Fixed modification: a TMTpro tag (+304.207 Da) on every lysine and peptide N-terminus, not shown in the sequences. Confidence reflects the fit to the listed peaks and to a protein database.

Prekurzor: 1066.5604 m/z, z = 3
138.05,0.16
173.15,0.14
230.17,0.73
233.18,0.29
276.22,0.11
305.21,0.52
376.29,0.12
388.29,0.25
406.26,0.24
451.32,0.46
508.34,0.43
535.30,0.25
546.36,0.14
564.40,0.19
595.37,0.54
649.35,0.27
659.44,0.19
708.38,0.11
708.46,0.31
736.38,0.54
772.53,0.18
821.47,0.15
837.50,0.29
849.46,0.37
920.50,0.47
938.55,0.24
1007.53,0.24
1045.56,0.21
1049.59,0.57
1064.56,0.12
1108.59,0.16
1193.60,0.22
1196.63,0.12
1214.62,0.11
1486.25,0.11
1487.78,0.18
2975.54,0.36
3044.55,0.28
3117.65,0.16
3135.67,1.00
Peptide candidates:
- TENSLASGEASAM[+15.9949]KEETELSGK	99%
Modifications: oxidation on M13
Formula: C115[13C]21H228N28[15N]6O50S
Bonds covered: 16 of 21
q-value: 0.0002
From protein: Spliceosome associated factor 3, U4/U6 recycling protein (Sart3, Q9JLI8)
Protein's organism: Mus musculus
Precursor neutral mass: 3196.659 Da
Order taken from the database: A10-K14
Assignments:
m/z 736.38: b4
m/z 595.37: y3
m/z 305.21: intact tag
m/z 920.50: b6
m/z 451.32: y1
m/z 508.34: y2
m/z 849.46: b5
m/z 708.46: y4
m/z 837.50: y5
m/z 649.35: b3
m/z 535.30: b2
m/z 406.26: b1
m/z 1007.53: b7
m/z 938.55: y6
m/z 1193.60: b9
m/z 821.47: a5
m/z 1064.56: b8
m/z 1196.63: y8
m/z 708.38: a4

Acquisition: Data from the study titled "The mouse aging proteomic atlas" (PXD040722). Species sampled: Mus musculus. Conditions of this sample: strain: C57BL/6J; genotype: wild type; mixed in run: ages 6, 15, 24 and 30 months. Proteins were proteolysed with trypsin. Source instrument: Orbitrap Fusion Lumos.